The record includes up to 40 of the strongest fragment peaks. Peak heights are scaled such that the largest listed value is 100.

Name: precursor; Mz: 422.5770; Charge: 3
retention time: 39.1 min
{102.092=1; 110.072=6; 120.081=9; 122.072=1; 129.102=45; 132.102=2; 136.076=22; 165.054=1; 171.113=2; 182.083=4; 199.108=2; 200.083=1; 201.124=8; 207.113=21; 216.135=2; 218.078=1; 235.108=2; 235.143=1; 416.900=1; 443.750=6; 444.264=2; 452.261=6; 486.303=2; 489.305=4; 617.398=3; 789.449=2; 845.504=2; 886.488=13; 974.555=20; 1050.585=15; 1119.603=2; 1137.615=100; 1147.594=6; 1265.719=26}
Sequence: KSFPARLRQY
Match confidence: good
Error: +4.0 ppm
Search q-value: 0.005
Peak identities: 120.081 (imm(F)), 136.076 (imm(Y)), 182.083 (y1), 199.108 (b2-NH3), 207.113 (internal SF-CO), 216.135 (b2), 235.108 (internal SF), 416.900 (prec-NH3^3), 443.750 (y7-NH3^2), 452.261 (y7^2), 886.488 (y7-NH3), 1050.585 (y8), 1119.603 (y9-H2O), 1137.615 (y9), 1265.719 (prec)

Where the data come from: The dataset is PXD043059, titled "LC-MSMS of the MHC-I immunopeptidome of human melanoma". The sample under study is from Homo sapiens. Sample conditions: extract: MHC class I immunoprecipitated peptides. The experiment did not involve protease digestion of the sample. Spectra from orbitrap.